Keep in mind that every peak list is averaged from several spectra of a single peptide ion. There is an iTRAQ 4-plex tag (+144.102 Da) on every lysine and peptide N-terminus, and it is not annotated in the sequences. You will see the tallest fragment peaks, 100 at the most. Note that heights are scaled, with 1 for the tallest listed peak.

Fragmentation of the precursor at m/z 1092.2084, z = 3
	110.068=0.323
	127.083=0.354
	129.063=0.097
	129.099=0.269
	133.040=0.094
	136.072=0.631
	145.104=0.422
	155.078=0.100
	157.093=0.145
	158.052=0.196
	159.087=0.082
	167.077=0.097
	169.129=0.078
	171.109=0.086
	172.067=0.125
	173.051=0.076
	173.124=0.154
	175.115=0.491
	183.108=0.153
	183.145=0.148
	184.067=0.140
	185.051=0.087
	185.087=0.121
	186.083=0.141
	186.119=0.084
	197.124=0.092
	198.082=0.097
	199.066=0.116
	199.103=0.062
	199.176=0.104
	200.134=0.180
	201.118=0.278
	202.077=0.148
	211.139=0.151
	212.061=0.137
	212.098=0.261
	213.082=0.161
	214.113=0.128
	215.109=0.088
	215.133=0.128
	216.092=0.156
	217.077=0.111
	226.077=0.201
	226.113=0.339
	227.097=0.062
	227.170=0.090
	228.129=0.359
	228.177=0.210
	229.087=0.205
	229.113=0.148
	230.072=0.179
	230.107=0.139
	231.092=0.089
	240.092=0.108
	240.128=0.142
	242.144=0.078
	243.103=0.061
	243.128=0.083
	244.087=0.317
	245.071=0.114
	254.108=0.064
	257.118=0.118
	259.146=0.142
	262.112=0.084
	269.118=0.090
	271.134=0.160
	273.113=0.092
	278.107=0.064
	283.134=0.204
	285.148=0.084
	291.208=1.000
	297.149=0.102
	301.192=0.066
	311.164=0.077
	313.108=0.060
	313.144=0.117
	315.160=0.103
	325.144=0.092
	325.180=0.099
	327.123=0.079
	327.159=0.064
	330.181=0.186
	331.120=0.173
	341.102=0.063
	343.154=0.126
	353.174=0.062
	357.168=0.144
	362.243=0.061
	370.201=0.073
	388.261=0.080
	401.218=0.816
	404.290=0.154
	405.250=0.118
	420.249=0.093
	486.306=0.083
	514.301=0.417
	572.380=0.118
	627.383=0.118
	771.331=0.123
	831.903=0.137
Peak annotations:
  175.115 y1 +R
  771.331 y6
  831.903 y12^2
  259.146 b1 +N
  330.181 b2 +A
  401.218 b3 +A
  514.301 b4 +I
  627.383 b5 +I
  273.113 y2-NH3
  486.306 a4
  136.072 imm(Y)
  145.104 tag ion
Proposed peptide: NAAIILDDNADINDKLEFTEGYNFDR - 90%
Calculated monoisotopic mass: 3273.6033 Da; Share of listed intensity explained: 23%; Cleavages seen: 8 of 25; Order taken from the database: L6-D14, K15-E20, G21-D25

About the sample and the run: Sample species: Plasmodium falciparum. Fragmentation was done with HCD.